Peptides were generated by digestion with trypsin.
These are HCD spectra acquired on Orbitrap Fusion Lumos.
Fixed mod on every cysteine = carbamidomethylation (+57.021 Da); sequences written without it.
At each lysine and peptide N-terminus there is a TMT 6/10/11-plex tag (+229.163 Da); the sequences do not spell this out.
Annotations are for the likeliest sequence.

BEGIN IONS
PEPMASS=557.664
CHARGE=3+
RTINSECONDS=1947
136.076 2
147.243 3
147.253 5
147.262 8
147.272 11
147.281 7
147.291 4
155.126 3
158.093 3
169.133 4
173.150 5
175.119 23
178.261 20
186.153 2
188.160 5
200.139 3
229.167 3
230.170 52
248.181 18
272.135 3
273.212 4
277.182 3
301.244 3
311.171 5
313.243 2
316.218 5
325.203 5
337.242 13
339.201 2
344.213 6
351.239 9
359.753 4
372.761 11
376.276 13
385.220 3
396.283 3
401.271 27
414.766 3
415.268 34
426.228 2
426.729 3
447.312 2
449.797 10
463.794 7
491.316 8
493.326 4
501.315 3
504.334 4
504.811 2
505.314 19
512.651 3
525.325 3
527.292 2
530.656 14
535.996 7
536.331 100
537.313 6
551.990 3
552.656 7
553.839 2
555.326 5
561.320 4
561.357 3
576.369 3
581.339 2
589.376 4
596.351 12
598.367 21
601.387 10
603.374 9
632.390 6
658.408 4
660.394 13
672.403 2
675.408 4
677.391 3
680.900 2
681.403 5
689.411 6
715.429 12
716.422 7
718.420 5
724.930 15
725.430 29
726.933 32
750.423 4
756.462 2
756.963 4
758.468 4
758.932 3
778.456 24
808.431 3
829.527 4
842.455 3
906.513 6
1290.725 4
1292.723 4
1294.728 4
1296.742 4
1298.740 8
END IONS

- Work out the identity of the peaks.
  158.093: y1-NH3, 175.119: y1, 230.170: whole tag, 316.218: a1, 344.213: b1, 351.239: b2++, 385.220: y3-NH3, 415.268: b3++, 463.794: b4++, 501.315: y4, 536.331: prec-CH4SO+++, 537.313: b5++, 551.990: prec-NH3+++, 581.339: y5-NH3, 598.367: y5, 681.403: y6-CH4SO, 778.456: y7-CH4SO, 829.527: b3, 842.455: y7, 906.513: y8-CH4SO

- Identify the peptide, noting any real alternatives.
  NKQPM[+15.9949]PVNIR
Assignment confidence: 0.99

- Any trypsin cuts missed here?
  The sequence shows 1: after K2.

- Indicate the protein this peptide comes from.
  Chromatin target of PRMT1 protein isoform X1 (Chtop, A0A9J7F6E2), residues 29 to 38; it is shared, with other genes numbering 4.

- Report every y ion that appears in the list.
  y1, y4, y5 and y7.

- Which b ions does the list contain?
  b1, b2, b3, b4 and b5.